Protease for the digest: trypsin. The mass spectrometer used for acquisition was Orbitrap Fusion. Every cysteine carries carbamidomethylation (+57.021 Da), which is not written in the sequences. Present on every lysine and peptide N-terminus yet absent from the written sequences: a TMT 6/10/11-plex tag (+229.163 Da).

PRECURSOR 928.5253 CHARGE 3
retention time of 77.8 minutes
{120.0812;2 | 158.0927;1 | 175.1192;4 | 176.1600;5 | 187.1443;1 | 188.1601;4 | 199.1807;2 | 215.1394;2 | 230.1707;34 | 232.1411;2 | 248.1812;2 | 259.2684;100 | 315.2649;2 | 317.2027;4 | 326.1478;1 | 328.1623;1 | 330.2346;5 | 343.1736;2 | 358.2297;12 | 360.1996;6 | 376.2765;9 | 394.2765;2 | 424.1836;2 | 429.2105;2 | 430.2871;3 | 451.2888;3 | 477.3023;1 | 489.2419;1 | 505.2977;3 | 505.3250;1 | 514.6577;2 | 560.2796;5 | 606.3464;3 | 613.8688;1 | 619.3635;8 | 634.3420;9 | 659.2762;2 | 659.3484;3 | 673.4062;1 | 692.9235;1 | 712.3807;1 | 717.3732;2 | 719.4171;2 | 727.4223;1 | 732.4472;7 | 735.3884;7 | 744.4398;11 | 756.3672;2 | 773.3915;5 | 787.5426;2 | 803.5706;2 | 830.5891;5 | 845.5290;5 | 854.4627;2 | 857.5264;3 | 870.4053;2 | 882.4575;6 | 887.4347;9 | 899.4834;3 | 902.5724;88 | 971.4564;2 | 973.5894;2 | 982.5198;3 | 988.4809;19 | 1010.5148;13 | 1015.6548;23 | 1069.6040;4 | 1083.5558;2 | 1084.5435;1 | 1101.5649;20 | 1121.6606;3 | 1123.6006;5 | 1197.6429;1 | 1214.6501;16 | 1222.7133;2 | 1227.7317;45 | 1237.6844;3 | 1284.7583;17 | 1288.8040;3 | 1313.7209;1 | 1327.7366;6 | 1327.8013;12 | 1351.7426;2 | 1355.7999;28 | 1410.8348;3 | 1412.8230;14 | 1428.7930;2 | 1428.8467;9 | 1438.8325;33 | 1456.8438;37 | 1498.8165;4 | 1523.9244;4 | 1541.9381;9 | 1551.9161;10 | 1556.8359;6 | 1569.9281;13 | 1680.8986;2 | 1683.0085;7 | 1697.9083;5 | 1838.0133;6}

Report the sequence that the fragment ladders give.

Converting the precursor at m/z 928.5253 (3+) to neutral mass gives 2782.554 Da.

Reading from the C-terminal end, the y series starts at water plus a proton (19.018):
y1 175.1192: +156.1014 = R
y2 232.1411: +57.0219 = G
y3 360.1996: +128.0585 = Q
y4 489.2419: +129.0423 = E
y5 560.2796: +71.0377 = A
y6 659.3484: +99.0688 = V
y7 773.3915: +114.0431 = N
y8 887.4347: +114.0432 = N
y9 988.4809: +101.0462 = T
y10 1101.5649: +113.0840 = L/I
y11 1214.6501: +113.0852 = L/I
y12 1327.7366: +113.0865 = L/I
y13 1428.7930: +101.0564 = T
y? 1556.8359: +128.0429 = a gap (could be Q, or A + G, in either order)
Remaining mass between the last y ion and MH+: 1226.73 = unidentified residues

b ladder, read from the N-terminal end, beginning with a proton (1.007):
b1 317.2027: +316.1954 = S with the terminal +229.16
b2 430.2871: +113.0844 = L/I
b3 787.5426: +357.2555 = K(+229.16)
b4 902.5724: +115.0298 = D
b5 1015.6548: +113.0824 = L/I
b7 1227.7317: +212.0769 = a gap (could be D + P, in either order)
b8 1284.7583: +57.0266 = G
b9 1355.7999: +71.0416 = A
b10 1456.8438: +101.0439 = T
b11 1569.9281: +113.0843 = L/I
b12 1683.0085: +113.0804 = L/I

Partial sequence: SLKDL(212.0769 Da)GATLLLTNNVAEQGR. L is written for L/I.

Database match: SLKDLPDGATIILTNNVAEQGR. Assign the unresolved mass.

PD accounts for the 212.0769 gap (calc. 212.080).
The peptide's calculated mass is 2782.559 Da.

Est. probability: 0.99
Matched peaks: 902.5724 [b4] | 1227.7317 [b7] | 1456.8438 [b10] | 230.1707 [whole tag] | 1438.8325 [b10-H2O] | 1355.7999 [b9] | 1015.6548 [b5] | 1101.5649 [y10] | 988.4809 [y9] | 1284.7583 [b8] | 1214.6501 [y11] | 1569.9281 [b11] | 1327.8013 [a9] | 1551.9161 [b11-H2O] | 1428.8467 [a10] | 1541.9381 [a11] | 887.4347 [y8] | 1683.0085 [b12] | 1556.8359 [y15] | 360.1996 [y3] | 1327.7366 [y12] | 773.3915 [y7] | 560.2796 [y5] | 317.2027 [b1] | 175.1192 [y1] | 659.3484 [y6] | 430.2871 [b2] | 232.1411 [y2] | 1428.7930 [y13] | 756.3672 [y7-NH3] | 429.2105 [internal-TNNV] | 394.2765 [b3++] | 787.5426 [b3] | 870.4053 [y8-NH3] | 971.4564 [y9-NH3] | 215.1394 [internal-TI] | 343.1736 [y3-NH3] | 1083.5558 [y10-H2O] | 187.1443 [internal-TI-CO] | 158.0927 [y1-NH3] | 328.1623 [internal-NNV] | 1084.5435 [y10-NH3] | 489.2419 [y4]